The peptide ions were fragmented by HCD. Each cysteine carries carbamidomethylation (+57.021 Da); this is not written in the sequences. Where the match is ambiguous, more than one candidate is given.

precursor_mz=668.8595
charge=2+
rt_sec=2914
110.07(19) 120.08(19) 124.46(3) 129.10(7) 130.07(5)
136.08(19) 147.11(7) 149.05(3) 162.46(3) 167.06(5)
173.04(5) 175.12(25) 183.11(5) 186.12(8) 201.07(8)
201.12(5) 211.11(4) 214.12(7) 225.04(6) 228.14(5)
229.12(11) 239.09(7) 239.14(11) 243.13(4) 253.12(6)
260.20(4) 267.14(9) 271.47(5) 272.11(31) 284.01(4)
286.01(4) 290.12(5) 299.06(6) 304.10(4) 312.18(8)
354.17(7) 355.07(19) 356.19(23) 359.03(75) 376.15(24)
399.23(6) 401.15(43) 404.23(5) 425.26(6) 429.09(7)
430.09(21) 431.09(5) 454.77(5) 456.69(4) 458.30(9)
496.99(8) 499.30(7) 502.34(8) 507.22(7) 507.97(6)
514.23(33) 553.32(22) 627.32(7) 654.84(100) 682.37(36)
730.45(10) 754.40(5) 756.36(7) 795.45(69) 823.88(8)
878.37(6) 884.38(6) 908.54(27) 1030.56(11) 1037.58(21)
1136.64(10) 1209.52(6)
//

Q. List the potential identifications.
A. EAVELLEQLHR (prob. 0.90)

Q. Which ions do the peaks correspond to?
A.
- 175.12: y1 +R
- 312.18: y2 +H
- 425.26: y3 +L
- 553.32: y4 +Q
- 682.37: y5 +E
- 795.45: y6 +L
- 908.54: y7 +L
- 454.77: y7++
- 1037.58: y8 +E
- 1136.64: y9 +V
- 110.07: H immonium

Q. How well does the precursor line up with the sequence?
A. Error -7.6 ppm vs. calculated m/z 668.8646.

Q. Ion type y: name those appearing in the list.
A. y1, y2, y3, y4, y5, y6, y7, y8 and y9.